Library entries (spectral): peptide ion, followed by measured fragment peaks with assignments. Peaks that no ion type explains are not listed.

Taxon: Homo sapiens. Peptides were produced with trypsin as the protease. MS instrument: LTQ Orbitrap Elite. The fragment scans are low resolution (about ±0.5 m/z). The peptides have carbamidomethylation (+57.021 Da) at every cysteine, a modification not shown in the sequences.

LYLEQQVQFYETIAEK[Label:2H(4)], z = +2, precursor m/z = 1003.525
351.28	131	y3
464.46	89	y4
519.45	71	b4
565.30	123	y5
647.38	75	b5
694.51	199	y6
757.52	63	b6-H2O
775.35	164	b6
809.40	62	y13^2
856.58	143	b7-H2O or y14-H2O^2
857.47	536	y7
858.49	157	y7 M+1
865.60	264	y14^2
874.45	355	b7
985.54	125	b8-NH3
1114.54	66	y9-H2O
1132.63	999	y9
1133.70	449	y9 M+1
1149.68	142	b9
1231.75	461	y10
1232.69	354	y10 M+1
1312.60	61	b10
1342.85	64	y11-NH3
1343.96	62	y11-NH3 M+1
1359.77	366	y11
1360.73	229	y11 M+1
1441.75	85	b11
1442.78	90	b11 M+1
1487.79	304	y12
1488.78	192	y12 M+1
1616.82	170	y13
1617.68	77	y13 M+1
1637.84	64	b13-H2O
1638.85	131	b13-NH3
1655.85	58	b13
How sure: 0.99

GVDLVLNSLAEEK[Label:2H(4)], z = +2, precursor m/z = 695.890
357.08	117	a4
385.10	255	b4
391.19	136	y3-H2O
409.28	232	y3
456.26	189	a5
480.19	431	y4
484.19	539	b5
485.09	171	b5 M+1
597.31	486	b6
686.80	770	p-H2O^2
794.43	760	y7
907.47	999	y8
908.48	251	y8 M+1
911.58	216	b9
1006.48	304	y9
1240.46	112	b12
How sure: 0.99

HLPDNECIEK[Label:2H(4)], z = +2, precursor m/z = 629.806
223.02	112	a2
251.01	389	b2
280.08	45	y2
456.25	51	y7^2
561.41	114	y9^2
621.11	893	p-H2O^2
796.31	42	y6
797.39	17	y6 M+1
1008.44	999	y8
1009.46	471	y8 M+1
1108.47	32	b9
1121.46	37	y9
1122.47	22	y9 M+1
How sure: 0.98

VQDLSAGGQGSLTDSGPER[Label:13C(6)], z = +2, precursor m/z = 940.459
343.15	118	b3
407.16	118	y3
464.12	158	y4
551.28	408	y5
552.21	100	y5 M+1
666.28	365	y6
710.36	74	b8-H2O
767.27	671	y7
768.38	125	y7 M+1
856.41	242	b9
880.49	242	y8
967.47	248	y9
1006.55	78	y10-H2O
1024.52	796	y10
1025.53	229	y10 M+1
1095.59	131	b12-H2O
1113.47	167	b12
1135.49	95	y11-NH3
1152.57	166	y11
1153.57	85	y11 M+1
1209.57	338	y12
1210.59	170	y12 M+1
1214.60	92	b13
1266.57	999	y13
1267.59	304	y13 M+1
1311.62	193	b14-H2O
1320.60	69	y14-NH3
1329.62	211	b14
1330.67	79	b14 M+1
1337.63	453	y14
1338.68	214	y14 M+1
1407.79	82	y15-NH3
1424.64	476	y15
1425.64	249	y15 M+1
1652.72	112	y17
How sure: 0.99

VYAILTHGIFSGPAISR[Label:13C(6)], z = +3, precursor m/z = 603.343
263.11	99	b2
268.19	30	y2
275.16	112	y5^2
334.18	63	b3
381.26	55	y3
420.94	226	y8^2
485.07	210	b9^2
549.39	356	y5
558.47	177	b10^2
621.66	189	b12-H2O^2
630.71	151	b12^2
681.75	209	y13^2
693.49	235	y7
694.50	66	y7 M+1
738.27	185	y14^2
773.73	999	y15^2
840.57	315	y8
841.62	96	y8 M+1
855.50	138	b8
856.55	53	b8 M+1
968.63	207	b9
969.64	101	b9 M+1
1115.70	30	b10
How sure: 0.99